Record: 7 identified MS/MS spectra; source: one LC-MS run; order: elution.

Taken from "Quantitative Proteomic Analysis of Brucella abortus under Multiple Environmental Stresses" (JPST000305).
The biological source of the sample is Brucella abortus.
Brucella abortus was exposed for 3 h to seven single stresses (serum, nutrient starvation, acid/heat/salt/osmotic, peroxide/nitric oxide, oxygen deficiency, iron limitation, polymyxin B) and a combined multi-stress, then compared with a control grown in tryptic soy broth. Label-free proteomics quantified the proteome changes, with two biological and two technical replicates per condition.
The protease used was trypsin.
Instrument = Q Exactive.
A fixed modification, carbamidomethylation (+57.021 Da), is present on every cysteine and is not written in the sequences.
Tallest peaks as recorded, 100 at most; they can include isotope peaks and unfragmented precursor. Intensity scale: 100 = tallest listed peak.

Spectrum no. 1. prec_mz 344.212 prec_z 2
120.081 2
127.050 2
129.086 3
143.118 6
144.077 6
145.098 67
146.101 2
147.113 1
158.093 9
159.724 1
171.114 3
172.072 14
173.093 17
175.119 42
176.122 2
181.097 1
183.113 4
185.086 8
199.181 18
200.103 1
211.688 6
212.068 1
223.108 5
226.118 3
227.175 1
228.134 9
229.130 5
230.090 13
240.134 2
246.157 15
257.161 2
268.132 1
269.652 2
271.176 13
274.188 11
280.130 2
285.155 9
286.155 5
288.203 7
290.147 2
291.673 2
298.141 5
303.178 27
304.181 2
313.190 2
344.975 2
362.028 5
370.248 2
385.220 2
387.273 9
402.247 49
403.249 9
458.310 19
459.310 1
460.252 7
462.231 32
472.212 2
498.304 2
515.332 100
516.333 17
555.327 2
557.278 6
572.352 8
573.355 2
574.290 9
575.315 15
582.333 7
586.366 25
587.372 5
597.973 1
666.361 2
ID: TAGAVLR
Reliability: almost certain
Fragment matches:
y5: 515.332
a2: 145.098
y1: 175.119
y6: 586.366
y4: 458.310
b2: 173.093
y5 iso1: 516.333
y2-17: 271.176
int GAV: 228.134
y1-17: 158.093
y3: 387.273
y2: 288.203
int AV-28: 143.118
y6 iso1: 587.372
int AV: 171.114
y5-17: 498.304
y1 iso1: 176.122
y3-17: 370.248
a2 iso1: 146.101
y4 iso1: 459.310
int AGA: 200.103
Likely interfering peptide: NGLVGAR [z=2] - b2 172.072, y2 246.157, b3 285.155, y3 303.178, y4 402.247, y6 572.352

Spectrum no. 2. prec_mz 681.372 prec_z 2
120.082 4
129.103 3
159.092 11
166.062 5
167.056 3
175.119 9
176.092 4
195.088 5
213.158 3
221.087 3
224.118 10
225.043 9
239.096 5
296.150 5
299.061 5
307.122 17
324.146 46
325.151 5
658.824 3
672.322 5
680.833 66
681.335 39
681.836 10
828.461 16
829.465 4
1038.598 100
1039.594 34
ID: WHPLPEVSQLR
Reliability: highly likely
Fragment matches:
y9: 1038.598
b2: 324.146
y9 iso1: 1039.594
y7: 828.461
Imm-W: 159.092
y1: 175.119
a2: 296.150
b2 iso1: 325.151
y7 iso1: 829.465

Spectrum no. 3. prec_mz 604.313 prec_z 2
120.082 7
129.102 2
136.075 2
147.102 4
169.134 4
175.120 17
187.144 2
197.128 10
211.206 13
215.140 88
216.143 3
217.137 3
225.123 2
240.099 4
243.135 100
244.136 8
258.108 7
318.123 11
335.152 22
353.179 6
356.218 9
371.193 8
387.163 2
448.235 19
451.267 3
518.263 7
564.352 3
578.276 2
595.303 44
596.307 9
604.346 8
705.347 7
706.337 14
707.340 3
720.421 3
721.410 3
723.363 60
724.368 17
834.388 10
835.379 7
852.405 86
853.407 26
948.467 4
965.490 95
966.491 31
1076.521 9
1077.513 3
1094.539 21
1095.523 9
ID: LEIEQFICR
Reliability: almost certain
Fragment matches:
b2: 243.135
y7: 965.490
a2: 215.140
y6: 852.405
y5: 723.363
y4: 595.303
y7 iso1: 966.491
y6 iso1: 853.407
y2: 335.152
y8: 1094.539
y3: 448.235
y5 iso1: 724.368
y1: 175.120
y5-17: 706.337
y2-17: 318.123
y6-18: 834.388
y4 iso1: 596.307
y8-18: 1076.521
b3: 356.218
int IEQ: 371.193
b2 iso1: 244.136
y6-17: 835.379
int EQ: 258.108
Imm-F: 120.082
int IEQF: 518.263
int EQ-18: 240.099
y7-17: 948.467
a2 iso1: 216.143
y5-17 iso1: 707.340
b2-18: 225.123
y4-17: 578.276

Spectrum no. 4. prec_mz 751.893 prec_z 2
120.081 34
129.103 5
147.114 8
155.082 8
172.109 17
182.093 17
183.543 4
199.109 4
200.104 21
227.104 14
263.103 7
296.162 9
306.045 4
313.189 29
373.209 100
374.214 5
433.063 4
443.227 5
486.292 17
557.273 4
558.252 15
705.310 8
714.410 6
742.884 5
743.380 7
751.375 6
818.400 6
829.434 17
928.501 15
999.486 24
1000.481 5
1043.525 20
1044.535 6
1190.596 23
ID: QALFDVDLDIPEK
Reliability: almost certain
Fragment matches:
y3: 373.209
Imm-F: 120.081
b3: 313.189
b9-18: 999.486
y10: 1190.596
b2: 200.104
y9: 1043.525
y7: 829.434
y4: 486.292
a2: 172.109
b2-18: 182.093
y8: 928.501
b5-17: 558.252
int PE: 227.104
b3-17: 296.162
y1: 147.114
int FD: 263.103
p-17^2+: 743.380
y6: 714.410
y9 iso1: 1044.535
y3 iso1: 374.214
b9-18 iso1: 1000.481
y1-18: 129.103
b4-17: 443.227
p-18^2+: 742.884
b5-18: 557.273
int PE-28: 199.109

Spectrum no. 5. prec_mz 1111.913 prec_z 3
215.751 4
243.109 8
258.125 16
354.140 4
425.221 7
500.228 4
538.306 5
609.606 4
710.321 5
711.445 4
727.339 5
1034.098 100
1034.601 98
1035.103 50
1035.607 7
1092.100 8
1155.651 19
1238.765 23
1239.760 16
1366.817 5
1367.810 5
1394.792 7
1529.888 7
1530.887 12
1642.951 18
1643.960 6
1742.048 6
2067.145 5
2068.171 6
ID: AWQNQVDFYDPPMVIYQPIYRPVPVVAK
Reliability: highly likely
Fragment matches:
y18^2+: 1034.098
y18^2+ iso1: 1034.601
y18^2+ iso2: 1035.103
y11: 1238.765
y14: 1642.951
y11 iso1: 1239.760
b2: 258.125
y13 iso1: 1530.887
int QN: 243.109
y13: 1529.888
y18^2+ iso3: 1035.607
int PPMV: 425.221
y14 iso1: 1643.960
y15: 1742.048
y18: 2067.145
y12: 1366.817
int PPMVI: 538.306
b6: 727.339
b6-17: 710.321
y12 iso1: 1367.810
b4: 500.228

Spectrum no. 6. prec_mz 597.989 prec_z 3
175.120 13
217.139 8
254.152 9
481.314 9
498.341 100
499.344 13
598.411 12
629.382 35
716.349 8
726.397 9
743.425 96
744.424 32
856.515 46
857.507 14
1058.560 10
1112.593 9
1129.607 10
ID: ASIEYVAAMLNMPLIR
Reliability: highly likely
Fragment matches:
y4: 498.341
y6: 743.425
y7: 856.515
y5: 629.382
y6 iso1: 744.424
y4 iso1: 499.344
y1: 175.120
y6-17: 726.397
y4-17: 481.314
b3-18: 254.152
y10-17: 1112.593

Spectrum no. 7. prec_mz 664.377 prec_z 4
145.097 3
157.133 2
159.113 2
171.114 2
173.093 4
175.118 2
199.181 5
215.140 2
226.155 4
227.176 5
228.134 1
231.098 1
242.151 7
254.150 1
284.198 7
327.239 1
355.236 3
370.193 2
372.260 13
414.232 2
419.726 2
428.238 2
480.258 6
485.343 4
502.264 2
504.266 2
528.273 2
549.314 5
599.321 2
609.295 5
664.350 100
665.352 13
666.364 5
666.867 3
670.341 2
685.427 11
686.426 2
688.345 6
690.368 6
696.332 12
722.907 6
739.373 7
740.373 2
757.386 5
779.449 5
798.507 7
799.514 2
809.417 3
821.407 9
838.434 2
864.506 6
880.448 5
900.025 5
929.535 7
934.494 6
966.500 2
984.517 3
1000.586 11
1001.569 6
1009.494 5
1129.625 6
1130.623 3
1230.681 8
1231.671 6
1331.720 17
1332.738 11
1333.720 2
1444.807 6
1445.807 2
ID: TALQNAASVAGLLITTEAMIAELPKK
Reliability: almost certain
Fragment matches:
y12: 1331.720
y3: 372.260
y6: 685.427
y9: 1000.586
y11: 1230.681
b8-18: 739.373
y7: 798.507
int GLL: 284.198
y8: 929.535
int LQ: 242.151
y10: 1129.625
y13: 1444.807
y16^2+: 864.506
y13^2+: 722.907
y17^2+: 900.025
int LL-28: 199.181
y14^2+: 779.449
int LL: 227.176
y12^2+: 666.364
b8: 757.386
b2: 173.093
int PK: 226.155
y4: 485.343
y12^2+ iso1: 666.867
y10 iso1: 1130.623
b11: 984.517
a2: 145.097
y3-17: 355.236
b6: 599.321
b8-18 iso1: 740.373
int IT: 215.140
y7 iso1: 799.514
b11-18: 966.500
b7: 670.341
y13 iso1: 1445.807
y6 iso1: 686.426
int VA: 171.114
b5: 528.273
b4: 414.232
b9-18: 838.434
int VAG: 228.134
int TE: 231.098